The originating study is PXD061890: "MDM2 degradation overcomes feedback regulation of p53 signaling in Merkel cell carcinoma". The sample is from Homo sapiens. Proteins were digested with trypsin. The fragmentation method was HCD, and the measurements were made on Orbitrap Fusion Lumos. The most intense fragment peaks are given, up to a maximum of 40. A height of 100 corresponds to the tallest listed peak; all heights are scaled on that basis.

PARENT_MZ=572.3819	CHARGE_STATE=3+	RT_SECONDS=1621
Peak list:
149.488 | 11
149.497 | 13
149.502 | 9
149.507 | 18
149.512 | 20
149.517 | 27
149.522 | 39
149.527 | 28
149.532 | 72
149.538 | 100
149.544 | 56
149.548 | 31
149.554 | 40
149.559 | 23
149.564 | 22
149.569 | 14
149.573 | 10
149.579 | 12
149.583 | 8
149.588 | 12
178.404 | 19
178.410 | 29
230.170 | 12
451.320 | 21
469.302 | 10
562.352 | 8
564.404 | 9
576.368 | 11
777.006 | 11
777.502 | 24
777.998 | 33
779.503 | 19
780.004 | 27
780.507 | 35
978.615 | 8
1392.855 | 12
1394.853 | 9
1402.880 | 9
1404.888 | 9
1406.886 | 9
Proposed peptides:
1. [+304.2071]-K[+304.2071]AELTLK[+304.2071] (highly likely)
Modified residues: a TMTpro tag on the N-terminus, a TMTpro tag on K1 and a TMTpro tag on K7
Chemical formula: C60[13C]21H142N12[15N]6O20
Precursor error: +3.7 ppm
Matched intensity: 7%
Backbone bonds with an ion: 4 of 6
Protein: Neurobeachin-like protein 1 (NBEAL1, Q6ZS30)
Position in protein: 264-270
Taxon: Homo sapiens
Order not fixed by the main ion series: A2-E3, L4-T5
Ion assignments:
y1: 451.320
b3 2+: 469.302
y2: 564.404
b5 2+: 576.368
y6: 978.615